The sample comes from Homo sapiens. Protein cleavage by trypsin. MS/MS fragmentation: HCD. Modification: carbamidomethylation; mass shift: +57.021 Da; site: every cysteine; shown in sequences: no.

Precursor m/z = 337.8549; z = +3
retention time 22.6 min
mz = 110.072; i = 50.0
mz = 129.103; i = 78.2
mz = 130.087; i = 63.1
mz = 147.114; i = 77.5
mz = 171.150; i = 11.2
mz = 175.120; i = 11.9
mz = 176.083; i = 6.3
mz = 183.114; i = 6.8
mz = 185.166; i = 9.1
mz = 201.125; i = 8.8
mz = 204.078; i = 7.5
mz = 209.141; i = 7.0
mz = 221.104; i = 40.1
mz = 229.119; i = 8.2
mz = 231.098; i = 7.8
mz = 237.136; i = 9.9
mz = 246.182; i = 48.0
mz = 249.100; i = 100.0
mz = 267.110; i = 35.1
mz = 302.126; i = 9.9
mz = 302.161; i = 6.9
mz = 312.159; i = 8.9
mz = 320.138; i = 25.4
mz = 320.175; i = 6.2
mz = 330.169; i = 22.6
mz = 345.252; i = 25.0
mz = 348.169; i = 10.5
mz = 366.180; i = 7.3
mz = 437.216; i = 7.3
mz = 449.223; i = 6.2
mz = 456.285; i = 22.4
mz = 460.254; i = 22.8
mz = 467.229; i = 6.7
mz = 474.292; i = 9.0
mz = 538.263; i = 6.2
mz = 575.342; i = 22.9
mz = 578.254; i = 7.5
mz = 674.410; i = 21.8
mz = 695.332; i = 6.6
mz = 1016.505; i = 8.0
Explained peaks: 110.07 [H immonium]; 129.10 [y(1)-H2O]; 130.09 [y(1)-NH3]; 147.11 [y(1)]; 183.11 [VT-H2O internal]; 201.13 [VT internal]; 209.14 [HV-CO internal]; 229.12 [EV internal]; 231.10 [TE internal]; 237.14 [HV internal]; 246.18 [y(2)]; 249.10 [EH-H2O internal]; 267.11 [EH internal]; 312.16 [VTE-H2O internal]; 320.14 [b(3)-H2O]; 330.17 [VTE internal]; 345.25 [y(3)]; 348.17 [EHV-H2O internal]; 366.18 [EHV internal]; 437.22 [b(4)]; 456.29 [y(4)-H2O]; 467.23 [EHVT internal]; 474.29 [y(4)]; 538.26 [b(5)]; 575.34 [y(5)]; 674.41 [y(6)]
Proposed peptides:
  AEHVTEVVK (prob. 0.99)
Calculated monoisotopic mass: 1010.5397 Da | Precursor error: +3.2 ppm | Intensity explained: 81% | From protein: Tumor protein 63 (TP63, Q9H3D4) | Residues: 234-242 | Organism: Homo sapiens | Observed mass: 1010.543 Da